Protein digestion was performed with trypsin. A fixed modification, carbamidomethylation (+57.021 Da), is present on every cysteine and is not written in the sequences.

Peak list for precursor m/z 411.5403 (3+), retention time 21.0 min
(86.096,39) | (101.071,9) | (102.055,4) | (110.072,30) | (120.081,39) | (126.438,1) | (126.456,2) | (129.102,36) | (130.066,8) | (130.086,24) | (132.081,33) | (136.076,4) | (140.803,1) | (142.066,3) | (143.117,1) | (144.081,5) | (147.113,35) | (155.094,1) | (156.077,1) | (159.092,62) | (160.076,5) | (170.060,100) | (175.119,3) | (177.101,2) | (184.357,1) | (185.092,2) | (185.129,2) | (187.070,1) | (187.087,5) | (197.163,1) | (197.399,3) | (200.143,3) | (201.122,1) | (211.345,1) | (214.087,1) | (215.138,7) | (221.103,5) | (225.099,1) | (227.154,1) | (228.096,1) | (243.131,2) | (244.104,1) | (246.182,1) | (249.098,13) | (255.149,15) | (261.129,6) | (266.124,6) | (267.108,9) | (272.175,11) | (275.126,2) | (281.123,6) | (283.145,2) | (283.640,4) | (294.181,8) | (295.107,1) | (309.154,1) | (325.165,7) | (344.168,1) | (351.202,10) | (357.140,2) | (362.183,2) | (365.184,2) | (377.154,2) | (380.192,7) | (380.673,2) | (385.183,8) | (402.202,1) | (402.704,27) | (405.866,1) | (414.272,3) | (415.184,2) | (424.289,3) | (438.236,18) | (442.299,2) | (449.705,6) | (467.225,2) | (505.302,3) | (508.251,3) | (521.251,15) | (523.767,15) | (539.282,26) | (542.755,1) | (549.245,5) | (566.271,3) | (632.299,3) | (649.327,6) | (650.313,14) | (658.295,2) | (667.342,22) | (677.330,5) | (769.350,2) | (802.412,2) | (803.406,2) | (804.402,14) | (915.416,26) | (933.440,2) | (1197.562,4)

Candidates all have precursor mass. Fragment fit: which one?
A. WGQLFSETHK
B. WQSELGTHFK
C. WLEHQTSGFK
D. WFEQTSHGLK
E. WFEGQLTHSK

C, sequence WLEHQTSGFK. b and y ions matched in the spectrum: 3 for A, 3 for B, 13 for C, 2 for D and 2 for E.

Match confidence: high
Assignments:
159.092,immonium W
86.096,immonium L/I
120.081,immonium F
129.102,y1-H2O
147.113,y1
110.072,immonium H
402.704,y7^2+
539.282,y5
130.086,y1-NH3
667.342,y6
438.236,y4
523.767,y9^2+
650.313,y6-NH3
804.402,y7
249.098,internal EH-H2O
272.175,a2
351.202,y3
101.071,immonium Q
267.108,internal EH
294.181,y2
380.192,internal LEH
325.165,y6-H2O^2+
266.124,internal HQ
649.327,y6-H2O
102.055,immonium E
283.640,b4^2+
566.271,b4
508.251,internal LEHQ
362.183,internal LEH-H2O
467.225,y8^2+
933.440,y8
405.866,prec-NH3^3+